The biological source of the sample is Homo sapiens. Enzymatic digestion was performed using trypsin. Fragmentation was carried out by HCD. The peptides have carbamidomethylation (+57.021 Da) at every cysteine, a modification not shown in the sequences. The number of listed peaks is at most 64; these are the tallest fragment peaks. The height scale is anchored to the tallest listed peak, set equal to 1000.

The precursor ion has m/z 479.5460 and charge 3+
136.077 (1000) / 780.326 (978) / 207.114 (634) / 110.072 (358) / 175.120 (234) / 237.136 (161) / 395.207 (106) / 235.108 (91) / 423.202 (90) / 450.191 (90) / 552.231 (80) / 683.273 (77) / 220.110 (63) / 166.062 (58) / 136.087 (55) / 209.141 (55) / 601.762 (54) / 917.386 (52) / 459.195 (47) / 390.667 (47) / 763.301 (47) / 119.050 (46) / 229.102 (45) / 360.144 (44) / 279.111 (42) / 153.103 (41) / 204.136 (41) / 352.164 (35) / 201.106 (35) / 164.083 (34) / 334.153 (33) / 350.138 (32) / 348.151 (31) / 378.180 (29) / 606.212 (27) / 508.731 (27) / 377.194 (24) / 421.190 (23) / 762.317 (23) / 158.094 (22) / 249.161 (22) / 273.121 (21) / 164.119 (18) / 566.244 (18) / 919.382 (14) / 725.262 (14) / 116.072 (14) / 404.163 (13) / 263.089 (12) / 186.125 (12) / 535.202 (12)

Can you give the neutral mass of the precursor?
Result 1435.616 Da; calc: (m/z − 1.00728) × 3.

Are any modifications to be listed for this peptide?
No modification to report.

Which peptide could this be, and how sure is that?
AYADVHPMMMDR
Assignment confidence: very high

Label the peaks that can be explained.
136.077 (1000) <immonium Y> / 780.326 (978) <y6> / 207.114 (634) <a2> / 110.072 (358) <immonium H> / 175.120 (234) <y1> / 237.136 (161) <VH internal> / 395.207 (106) <?> / 235.108 (91) <b2> / 423.202 (90) <ADVH internal> / 450.191 (90) <y7-H2O++> / 552.231 (80) <y4> / 683.273 (77) <y5> / 220.110 (63) <?> / 166.062 (58) <?> / 136.087 (55) <?> / 209.141 (55) <VH-CO internal> / 601.762 (54) <y10++> / 917.386 (52) <y7> / 459.195 (47) <y7++> / 390.667 (47) <y6++> / 763.301 (47) <y6-NH3> / 119.050 (46) <?> / 229.102 (45) <PM internal> / 360.144 (44) <PMM internal> / 279.111 (42) <?> / 153.103 (41) <?> / 204.136 (41) <?> / 352.164 (35) <DVH internal> / 201.106 (35) <PM-CO internal> / 164.083 (34) <?> / 334.153 (33) <?> / 350.138 (32) <YAD internal> / 348.151 (31) <?> / 378.180 (29) <?> / 606.212 (27) <PMMMD internal> / 508.731 (27) <y8++> / 377.194 (24) <?> / 421.190 (23) <y3> / 762.317 (23) <y6-H2O> / 158.094 (22) <y1-NH3> / 249.161 (22) <?> / 273.121 (21) <y2-NH3> / 164.119 (18) <?> / 566.244 (18) <y9++> / 919.382 (14) <?> / 725.262 (14) <?> / 116.072 (14) <?> / 404.163 (13) <y3-NH3> / 263.089 (12) <MM internal> / 186.125 (12) <?> / 535.202 (12) <y4-NH3>

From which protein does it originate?
Carboxypeptidase Z (CPZ, Q66K79), residues 417 to 428.

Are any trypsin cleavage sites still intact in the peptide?
Zero missed sites.

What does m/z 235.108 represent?
Peak at m/z 235.108, assigned b2: the first 2 residues (AY), charge 1+.

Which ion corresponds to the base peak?
m/z 136.077: immonium Y, the immonium ion of tyrosine.